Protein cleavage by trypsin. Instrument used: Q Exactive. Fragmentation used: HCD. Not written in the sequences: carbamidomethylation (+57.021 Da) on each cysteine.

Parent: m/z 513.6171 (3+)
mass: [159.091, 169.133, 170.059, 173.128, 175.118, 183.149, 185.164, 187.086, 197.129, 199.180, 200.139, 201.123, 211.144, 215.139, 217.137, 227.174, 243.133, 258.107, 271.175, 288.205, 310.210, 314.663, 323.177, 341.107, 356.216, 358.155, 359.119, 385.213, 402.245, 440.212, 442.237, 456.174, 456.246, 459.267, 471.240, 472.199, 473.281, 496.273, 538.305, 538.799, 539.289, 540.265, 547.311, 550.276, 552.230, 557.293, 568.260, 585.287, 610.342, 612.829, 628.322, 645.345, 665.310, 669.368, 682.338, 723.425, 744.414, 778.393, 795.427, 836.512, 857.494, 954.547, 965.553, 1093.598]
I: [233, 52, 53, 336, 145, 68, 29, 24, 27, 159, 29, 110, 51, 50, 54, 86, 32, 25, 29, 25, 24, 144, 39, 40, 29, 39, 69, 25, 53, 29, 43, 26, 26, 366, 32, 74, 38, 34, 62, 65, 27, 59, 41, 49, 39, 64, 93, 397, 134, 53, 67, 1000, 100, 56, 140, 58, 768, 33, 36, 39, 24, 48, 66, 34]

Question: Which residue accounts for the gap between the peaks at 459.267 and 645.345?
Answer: Here the gap is 186.078, a match for tryptophan (W) with its residue mass of 186.079.

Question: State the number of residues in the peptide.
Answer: Length: 13 residues.

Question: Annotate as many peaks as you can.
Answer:
  645.345 y5
  744.414 y6
  585.287 b5
  459.267 y4
  159.091 imm. W
  199.180 a2
  175.118 y1
  314.663 y5-NH3²⁺
  682.338 b6
  665.310 b6-NH3
  568.260 b5-NH3
  227.174 b2
  472.199 int LEDN
  359.119 int EDN
  183.149 int PL-CO
  628.322 y5-NH3
  557.293 a5
  402.245 y3
  211.144 int PL
  215.139 int LE-CO
  954.547 y8
  442.237 y4-NH3
  341.107 int EDN-H2O
  323.177 y5²⁺
  795.427 b7
  778.393 b7-NH3
  243.133 int LE
  471.240 b4
  271.175 y2-NH3
  356.216 b3
  440.212 int DNPL
  456.174 int EDNP
  288.205 y2
  310.210 int PLV
  857.494 y7

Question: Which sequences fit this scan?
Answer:
1. ILEDNPLVWGNIR: 99%
Likely also present: TVLMQELIHNIAR (3+), giving b2 201.123, y4 473.281, y5 610.342, y6 723.425, y7 836.512, y8 965.553